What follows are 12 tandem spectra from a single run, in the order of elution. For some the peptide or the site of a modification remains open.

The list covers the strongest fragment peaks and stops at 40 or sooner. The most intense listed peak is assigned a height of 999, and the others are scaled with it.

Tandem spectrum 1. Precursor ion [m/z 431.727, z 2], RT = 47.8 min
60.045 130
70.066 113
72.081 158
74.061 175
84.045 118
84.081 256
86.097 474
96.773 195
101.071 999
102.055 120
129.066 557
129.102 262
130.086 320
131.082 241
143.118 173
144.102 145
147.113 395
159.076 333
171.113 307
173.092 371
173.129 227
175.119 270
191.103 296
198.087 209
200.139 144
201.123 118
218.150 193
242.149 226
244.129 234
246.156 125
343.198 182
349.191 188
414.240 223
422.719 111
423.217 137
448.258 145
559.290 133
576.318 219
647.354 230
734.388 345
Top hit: GASAQVMAK (confident, 99%)
Modifications: none | Formula: C35H63N11O12S | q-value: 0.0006 | Residues whose order the peaks leave open: G1-A2
Peaks accounted for:
60.045 130 immonium S
70.066 113 none
72.081 158 immonium V
74.061 175 none
84.045 118 immonium Q-17
84.081 256 immonium K-17
86.097 474 none
96.773 195 none
101.071 999 a2
102.055 120 none
129.066 557 b2
129.102 262 y1-18
130.086 320 y1-17
131.082 241 int. AS-28
143.118 173 none
144.102 145 none
147.113 395 y1
159.076 333 int. AS
171.113 307 none
173.092 371 none
173.129 227 none
175.119 270 none
191.103 296 none
198.087 209 b3-18
200.139 144 y2-18
201.123 118 y2-17
218.150 193 y2
242.149 226 none
244.129 234 none
246.156 125 none
343.198 182 none
349.191 188 y3
414.240 223 none
422.719 111 parent-18(2+)
423.217 137 parent-17(2+)
448.258 145 y4
559.290 133 y5-17
576.318 219 y5
647.354 230 y6
734.388 345 y7

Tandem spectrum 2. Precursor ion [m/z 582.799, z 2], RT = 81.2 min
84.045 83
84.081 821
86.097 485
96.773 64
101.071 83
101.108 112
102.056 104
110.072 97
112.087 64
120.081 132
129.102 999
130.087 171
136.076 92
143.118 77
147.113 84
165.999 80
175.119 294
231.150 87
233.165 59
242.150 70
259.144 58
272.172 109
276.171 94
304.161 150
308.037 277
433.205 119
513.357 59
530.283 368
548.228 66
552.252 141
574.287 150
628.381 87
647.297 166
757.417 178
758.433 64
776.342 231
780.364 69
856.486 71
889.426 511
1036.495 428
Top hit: KFLEVDEER (confident, 99%)
Modifications: none | Formula: C51H81N13O18 | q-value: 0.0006 | Residues whose order the peaks leave open: none
Peaks accounted for:
84.045 83 immonium E-18
84.081 821 immonium K-17
86.097 485 immonium L/I
96.773 64 none
101.071 83 none
101.108 112 a1
102.056 104 immonium E
110.072 97 none
112.087 64 immonium R-17
120.081 132 immonium F
129.102 999 none
130.087 171 none
136.076 92 none
143.118 77 none
147.113 84 none
165.999 80 none
175.119 294 y1
231.150 87 none
233.165 59 none
242.150 70 none
259.144 58 b2-17
272.172 109 none
276.171 94 b2
304.161 150 y2
308.037 277 none
433.205 119 y3
513.357 59 none
530.283 368 none
548.228 66 y4
552.252 141 none
574.287 150 parent-17(2+)
628.381 87 none
647.297 166 y5
757.417 178 none
758.433 64 none
776.342 231 y6
780.364 69 none
856.486 71 none
889.426 511 y7
1036.495 428 y8

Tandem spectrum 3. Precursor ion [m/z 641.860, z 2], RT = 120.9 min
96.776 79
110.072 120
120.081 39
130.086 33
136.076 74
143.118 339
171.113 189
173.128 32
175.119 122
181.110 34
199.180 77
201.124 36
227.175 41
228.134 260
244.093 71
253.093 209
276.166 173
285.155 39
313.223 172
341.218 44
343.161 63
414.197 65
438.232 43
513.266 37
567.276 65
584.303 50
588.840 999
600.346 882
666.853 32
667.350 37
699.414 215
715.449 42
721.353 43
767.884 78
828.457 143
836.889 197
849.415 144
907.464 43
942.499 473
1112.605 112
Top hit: AVGINEVPSGLAR (confident, 99%)
Modifications: none | Formula: C55H95N17O18 | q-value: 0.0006 | Residues whose order the peaks leave open: A1-V2, P8-A12
Peaks accounted for:
96.776 79 none
110.072 120 none
120.081 39 none
130.086 33 none
136.076 74 none
143.118 339 a2
171.113 189 b2
173.128 32 none
175.119 122 y1
181.110 34 none
199.180 77 none
201.124 36 none
227.175 41 none
228.134 260 b3
244.093 71 int. NE
253.093 209 none
276.166 173 none
285.155 39 int. GIN
313.223 172 a4
341.218 44 b4
343.161 63 int. NEV
414.197 65 int. GINE
438.232 43 b5-17
513.266 37 none
567.276 65 b6-17
584.303 50 b6
588.840 999 none
600.346 882 y6
666.853 32 none
667.350 37 none
699.414 215 y7
715.449 42 none
721.353 43 none
767.884 78 none
828.457 143 y8
836.889 197 none
849.415 144 none
907.464 43 none
942.499 473 y9
1112.605 112 y11

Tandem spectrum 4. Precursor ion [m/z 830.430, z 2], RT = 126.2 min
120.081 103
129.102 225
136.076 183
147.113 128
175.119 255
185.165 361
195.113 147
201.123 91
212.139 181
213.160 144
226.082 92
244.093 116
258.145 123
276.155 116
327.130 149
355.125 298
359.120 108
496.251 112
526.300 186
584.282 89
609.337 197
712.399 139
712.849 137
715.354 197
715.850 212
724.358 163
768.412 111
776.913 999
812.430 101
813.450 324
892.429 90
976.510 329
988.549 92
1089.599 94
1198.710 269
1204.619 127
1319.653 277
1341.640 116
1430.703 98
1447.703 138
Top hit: none found

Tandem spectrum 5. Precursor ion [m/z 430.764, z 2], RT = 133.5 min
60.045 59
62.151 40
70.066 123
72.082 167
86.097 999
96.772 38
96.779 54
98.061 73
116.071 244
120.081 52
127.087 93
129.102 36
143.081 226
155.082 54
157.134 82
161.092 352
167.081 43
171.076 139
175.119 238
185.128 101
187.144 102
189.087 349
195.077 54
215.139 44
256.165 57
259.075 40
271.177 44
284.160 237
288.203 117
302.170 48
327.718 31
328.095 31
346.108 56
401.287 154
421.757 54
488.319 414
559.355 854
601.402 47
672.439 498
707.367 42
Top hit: TSASLLLR (confident, 98%)
Modifications: none | Formula: C37H69N11O12 | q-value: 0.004 | Residues whose order the peaks leave open: T1-S2, S4-L5
Peaks accounted for:
60.045 59 immonium S
62.151 40 none
70.066 123 none
72.082 167 none
86.097 999 immonium L/I
96.772 38 none
96.779 54 none
98.061 73 none
116.071 244 none
120.081 52 none
127.087 93 none
129.102 36 none
143.081 226 none
155.082 54 none
157.134 82 none
161.092 352 a2
167.081 43 none
171.076 139 b2-18
175.119 238 y1
185.128 101 none
187.144 102 none
189.087 349 b2
195.077 54 none
215.139 44 none
256.165 57 none
259.075 40 none
271.177 44 y2-17
284.160 237 none
288.203 117 y2
302.170 48 none
327.718 31 y6-18(2+)
328.095 31 none
346.108 56 none
401.287 154 y3
421.757 54 parent-18(2+)
488.319 414 none
559.355 854 none
601.402 47 y5
672.439 498 y6
707.367 42 none

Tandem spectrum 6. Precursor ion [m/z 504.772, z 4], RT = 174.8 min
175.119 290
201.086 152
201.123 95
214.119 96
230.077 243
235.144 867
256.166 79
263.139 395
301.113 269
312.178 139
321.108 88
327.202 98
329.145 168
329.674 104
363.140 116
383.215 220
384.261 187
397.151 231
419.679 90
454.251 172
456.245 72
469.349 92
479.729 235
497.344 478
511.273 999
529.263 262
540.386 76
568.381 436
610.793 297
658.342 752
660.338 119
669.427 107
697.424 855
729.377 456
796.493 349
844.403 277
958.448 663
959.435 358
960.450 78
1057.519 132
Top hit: KLAALAEVYVNDAFGAAHR (confident, 99%)
Modifications: none | Formula: C91H142N26O26 | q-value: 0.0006 | Residues whose order the peaks leave open: K1-A4
Peaks accounted for:
175.119 290 y1
201.086 152 int. AE
201.123 95 none
214.119 96 int. VN
230.077 243 int. ND
235.144 867 int. VY-28
256.166 79 int. LAA
263.139 395 int. VY
301.113 269 int. NDA
312.178 139 y2
321.108 88 none
327.202 98 int. AALA
329.145 168 int. VND
329.674 104 y6(2+)
363.140 116 none
383.215 220 y3
384.261 187 b4
397.151 231 none
419.679 90 none
454.251 172 y4
456.245 72 none
469.349 92 a5
479.729 235 y9(2+)
497.344 478 b5
511.273 999 y5
529.263 262 y10(2+)
540.386 76 a6
568.381 436 b6
610.793 297 y11(2+)
658.342 752 y6
660.338 119 none
669.427 107 a7
697.424 855 b7
729.377 456 y7
796.493 349 b8
844.403 277 y8
958.448 663 y9
959.435 358 none
960.450 78 none
1057.519 132 y10

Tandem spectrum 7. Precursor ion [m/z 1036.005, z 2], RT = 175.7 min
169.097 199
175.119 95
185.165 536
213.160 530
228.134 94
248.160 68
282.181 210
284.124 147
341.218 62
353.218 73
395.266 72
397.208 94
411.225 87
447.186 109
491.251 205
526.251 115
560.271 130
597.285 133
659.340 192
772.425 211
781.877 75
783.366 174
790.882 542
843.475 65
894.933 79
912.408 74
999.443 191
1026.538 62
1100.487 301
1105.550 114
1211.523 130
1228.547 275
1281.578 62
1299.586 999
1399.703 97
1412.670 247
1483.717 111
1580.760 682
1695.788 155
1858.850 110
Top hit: LVYDPAIAQTSEWADYTK (confident, 99%)
Modifications: none | Formula: C95H139N21O31 | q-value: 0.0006 | Residues whose order the peaks leave open: L1-V2, T17-K18
Peaks accounted for:
169.097 199 int. PA
175.119 95 none
185.165 536 a2
213.160 530 b2
228.134 94 none
248.160 68 y2
282.181 210 int. PAI
284.124 147 int. DPA
341.218 62 none
353.218 73 int. PAIA
395.266 72 none
397.208 94 int. DPAI
411.225 87 y3
447.186 109 int. YDPA
491.251 205 b4
526.251 115 y4
560.271 130 none
597.285 133 y5
659.340 192 b6
772.425 211 b7
781.877 75 y14-18(2+)
783.366 174 y6
790.882 542 y14(2+)
843.475 65 none
894.933 79 none
912.408 74 y7
999.443 191 y8
1026.538 62 none
1100.487 301 y9
1105.550 114 none
1211.523 130 y10-17
1228.547 275 y10
1281.578 62 y11-18
1299.586 999 y11
1399.703 97 none
1412.670 247 y12
1483.717 111 y13
1580.760 682 y14
1695.788 155 y15
1858.850 110 y16

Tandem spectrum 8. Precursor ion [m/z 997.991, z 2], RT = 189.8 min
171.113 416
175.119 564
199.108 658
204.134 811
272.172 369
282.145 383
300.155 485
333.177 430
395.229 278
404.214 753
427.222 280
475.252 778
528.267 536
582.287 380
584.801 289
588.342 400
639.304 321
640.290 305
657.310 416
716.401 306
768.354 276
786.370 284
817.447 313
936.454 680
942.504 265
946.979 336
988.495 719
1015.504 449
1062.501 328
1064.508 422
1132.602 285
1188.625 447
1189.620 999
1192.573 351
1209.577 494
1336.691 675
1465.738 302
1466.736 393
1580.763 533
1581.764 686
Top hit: TPTLDEFGSNLTQQAADGK with an M+2 precursor (probable, 90%)
Modifications: none | Formula: C84H133N23O33 | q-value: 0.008 | Residues whose order the peaks leave open: T1-P2, S9-N10, L11-D17, G18-K19
Peaks accounted for:
171.113 416 a2
175.119 564 none
199.108 658 b2
204.134 811 y2
272.172 369 a3
282.145 383 b3-18
300.155 485 b3
333.177 430 none
395.229 278 b4-18
404.214 753 none
427.222 280 none
475.252 778 none
528.267 536 b5
582.287 380 none
584.801 289 none
588.342 400 none
639.304 321 b6-18
640.290 305 none
657.310 416 b6
716.401 306 none
768.354 276 none
786.370 284 b7-18
817.447 313 none
936.454 680 none
942.504 265 none
946.979 336 none
988.495 719 parent-17(2+)
1015.504 449 none
1062.501 328 b10
1064.508 422 none
1132.602 285 y11
1188.625 447 none
1189.620 999 y12
1192.573 351 none
1209.577 494 none
1336.691 675 y13
1465.738 302 y14
1466.736 393 y14+i
1580.763 533 y15
1581.764 686 y15+i

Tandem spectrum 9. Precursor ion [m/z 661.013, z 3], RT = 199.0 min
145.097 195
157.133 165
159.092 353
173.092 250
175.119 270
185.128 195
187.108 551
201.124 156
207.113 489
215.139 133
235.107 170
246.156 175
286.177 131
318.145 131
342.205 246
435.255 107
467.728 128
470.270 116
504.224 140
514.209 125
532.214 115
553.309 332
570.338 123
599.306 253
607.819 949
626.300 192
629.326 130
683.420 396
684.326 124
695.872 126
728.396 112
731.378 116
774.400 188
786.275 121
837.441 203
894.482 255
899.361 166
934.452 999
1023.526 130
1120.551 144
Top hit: AYTALLDLK[Carboxymethyl]PGDEFEIK (possible, 40%)
Peaks accounted for:
145.097 195 none
157.133 165 none
159.092 353 none
173.092 250 none
175.119 270 none
185.128 195 none
187.108 551 none
201.124 156 none
207.113 489 a2
215.139 133 none
235.107 170 b2
246.156 175 none
286.177 131 int. TAL
318.145 131 b3-18
342.205 246 int. LLD
435.255 107 none
467.728 128 y8(2+)
470.270 116 none
504.224 140 none
514.209 125 none
532.214 115 none
553.309 332 none
570.338 123 none
599.306 253 none
607.819 949 none
626.300 192 none
629.326 130 none
683.420 396 none
684.326 124 none
695.872 126 none
728.396 112 none
731.378 116 y12(2+)
774.400 188 none
786.275 121 none
837.441 203 none
894.482 255 none
899.361 166 none
934.452 999 y8
1023.526 130 none
1120.551 144 y9

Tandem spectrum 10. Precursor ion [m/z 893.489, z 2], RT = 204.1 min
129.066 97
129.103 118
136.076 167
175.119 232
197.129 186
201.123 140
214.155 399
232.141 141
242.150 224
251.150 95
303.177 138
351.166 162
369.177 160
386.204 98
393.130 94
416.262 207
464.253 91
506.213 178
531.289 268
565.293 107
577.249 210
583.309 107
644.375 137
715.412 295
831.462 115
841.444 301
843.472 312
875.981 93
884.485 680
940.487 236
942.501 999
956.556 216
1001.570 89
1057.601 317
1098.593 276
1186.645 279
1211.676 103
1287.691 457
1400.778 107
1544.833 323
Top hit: QIGSLTETLQAIDLAGR (confident, 99%)
Modifications: none | Formula: C76H132N22O27 | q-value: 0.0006 | Residues whose order the peaks leave open: Q1-I2, G3-S4
Peaks accounted for:
129.066 97 int. AG
129.103 118 none
136.076 167 none
175.119 232 y1
197.129 186 none
201.123 140 int. SL
214.155 399 a2
232.141 141 y2
242.150 224 b2
251.150 95 none
303.177 138 y3
351.166 162 none
369.177 160 b4-17
386.204 98 b4
393.130 94 none
416.262 207 y4
464.253 91 none
506.213 178 none
531.289 268 y5
565.293 107 none
577.249 210 none
583.309 107 b6-17
644.375 137 y6
715.412 295 y7
831.462 115 none
841.444 301 none
843.472 312 y8
875.981 93 none
884.485 680 parent-18(2+)
940.487 236 none
942.501 999 none
956.556 216 y9
1001.570 89 none
1057.601 317 y10
1098.593 276 none
1186.645 279 y11
1211.676 103 none
1287.691 457 y12
1400.778 107 y13
1544.833 323 y15

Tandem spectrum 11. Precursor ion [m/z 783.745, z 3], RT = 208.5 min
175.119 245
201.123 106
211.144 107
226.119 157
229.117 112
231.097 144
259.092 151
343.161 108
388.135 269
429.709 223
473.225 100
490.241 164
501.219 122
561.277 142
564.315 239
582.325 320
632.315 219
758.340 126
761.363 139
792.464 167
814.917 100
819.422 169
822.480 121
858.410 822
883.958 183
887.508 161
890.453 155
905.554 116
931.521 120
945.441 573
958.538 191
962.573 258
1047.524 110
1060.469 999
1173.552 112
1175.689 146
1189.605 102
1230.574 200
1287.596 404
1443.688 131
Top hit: ATAGPALPLIGVGGIDSPEAAWER with an M+1 precursor (confident, 99%)
Modifications: none | Formula: C105H166N28O33 | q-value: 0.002 | Residues whose order the peaks leave open: A1-L7, P8-L9, W22-E23
Peaks accounted for:
175.119 245 y1
201.123 106 int. ID-28
211.144 107 int. LP
226.119 157 b3-18
229.117 112 int. ID
231.097 144 none
259.092 151 none
343.161 108 int. GGID
388.135 269 none
429.709 223 y7(2+)
473.225 100 y8(2+)
490.241 164 y3
501.219 122 none
561.277 142 y4
564.315 239 b7-18
582.325 320 b7
632.315 219 y5
758.340 126 none
761.363 139 y6
792.464 167 b9
814.917 100 none
819.422 169 none
822.480 121 none
858.410 822 y7
883.958 183 y17(2+)
887.508 161 none
890.453 155 none
905.554 116 b10
931.521 120 none
945.441 573 y8
958.538 191 none
962.573 258 b11
1047.524 110 none
1060.469 999 y9
1173.552 112 y10
1175.689 146 b14
1189.605 102 none
1230.574 200 y11
1287.596 404 y12
1443.688 131 y14

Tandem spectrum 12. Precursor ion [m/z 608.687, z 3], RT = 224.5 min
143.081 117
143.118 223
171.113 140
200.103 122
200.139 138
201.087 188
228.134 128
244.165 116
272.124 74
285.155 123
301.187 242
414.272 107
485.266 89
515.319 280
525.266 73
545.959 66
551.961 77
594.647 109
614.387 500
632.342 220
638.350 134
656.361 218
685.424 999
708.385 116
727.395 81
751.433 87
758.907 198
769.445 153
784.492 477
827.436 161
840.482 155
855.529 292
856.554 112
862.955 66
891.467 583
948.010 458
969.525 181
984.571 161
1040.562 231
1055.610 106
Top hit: EKGIDILAEAVAVTLGPK (confident, 99%)
Modifications: none | Formula: C82H142N20O26 | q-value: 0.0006 | Residues whose order the peaks leave open: E1-I6, P17-K18
Peaks accounted for:
143.081 117 none
143.118 223 int. GI-28
171.113 140 int. GI
200.103 122 none
200.139 138 none
201.087 188 int. AE
228.134 128 none
244.165 116 y2
272.124 74 int. AEA
285.155 123 none
301.187 242 y3
414.272 107 y4
485.266 89 b9(2+)
515.319 280 y5
525.266 73 b5-18
545.959 66 none
551.961 77 none
594.647 109 none
614.387 500 y6
632.342 220 none
638.350 134 b6-18
656.361 218 b6
685.424 999 y7
708.385 116 none
727.395 81 none
751.433 87 b7-18
758.907 198 none
769.445 153 b7
784.492 477 y8
827.436 161 none
840.482 155 b8
855.529 292 y9
856.554 112 none
862.955 66 none
891.467 583 none
948.010 458 none
969.525 181 b9
984.571 161 y10
1040.562 231 b10
1055.610 106 y11

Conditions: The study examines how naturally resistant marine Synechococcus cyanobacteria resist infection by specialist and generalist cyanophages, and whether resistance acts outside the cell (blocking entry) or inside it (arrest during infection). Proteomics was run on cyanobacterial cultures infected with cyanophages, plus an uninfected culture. Digestion: trypsin. Instrument and fragmentation method: Q Exactive, HCD.